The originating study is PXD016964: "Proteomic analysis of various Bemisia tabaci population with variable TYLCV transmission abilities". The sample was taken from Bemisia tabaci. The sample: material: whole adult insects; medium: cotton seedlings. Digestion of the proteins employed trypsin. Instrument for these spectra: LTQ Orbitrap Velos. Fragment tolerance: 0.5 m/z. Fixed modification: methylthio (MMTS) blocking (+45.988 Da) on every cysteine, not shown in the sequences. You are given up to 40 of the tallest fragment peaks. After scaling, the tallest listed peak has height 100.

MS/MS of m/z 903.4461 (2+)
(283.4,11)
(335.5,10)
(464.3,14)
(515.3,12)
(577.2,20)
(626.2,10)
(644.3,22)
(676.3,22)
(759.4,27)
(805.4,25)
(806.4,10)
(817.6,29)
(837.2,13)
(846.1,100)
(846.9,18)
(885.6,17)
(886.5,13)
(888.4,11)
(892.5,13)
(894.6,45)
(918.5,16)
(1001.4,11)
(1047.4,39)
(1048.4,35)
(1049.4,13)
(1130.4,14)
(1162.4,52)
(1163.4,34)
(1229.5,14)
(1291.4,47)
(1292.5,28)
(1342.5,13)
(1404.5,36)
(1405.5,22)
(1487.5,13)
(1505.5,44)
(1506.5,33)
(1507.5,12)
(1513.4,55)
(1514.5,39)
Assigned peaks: 464.3 -> y4; 577.2 -> y5; 676.3 -> y6; 805.4 -> y7; 918.5 -> y8; 1047.4 -> y9; 1162.4 -> y10; 1291.4 -> y11; 1404.5 -> y12; 1505.5 -> y13; 817.6 -> y14^2+; 846.1 -> y15^2+; 515.3 -> b5; 644.3 -> b6; 759.4 -> b7; 888.4 -> b8; 1001.4 -> b9; 1130.4 -> b10; 1229.5 -> b11; 1342.5 -> b12; 1487.5 -> y13-H2O; 837.2 -> y15-H2O^2+; 626.2 -> b6-H2O; 894.6 -> precursor-H2O^2+; 806.4 -> y7 13C; 1163.4 -> y10 13C; 1292.5 -> y11 13C; 1405.5 -> y12 13C; 1506.5 -> y13 13C
Suggested sequence: DGKTLEDELEVIEGMK (prob. 99%)
PTMs: none; Chemical formula: C76H128N18O30S; Calculated monoisotopic mass: 1804.8764 Da; Share of listed intensity explained: 77%; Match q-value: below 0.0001; From protein: Heat shock protein 60 (BEMITA_LOCUS8461, A0A7S5HG04); Taxon: Bemisia tabaci; Measured neutral mass: 1804.878 Da; Order not fixed by the main ion series: E13-K16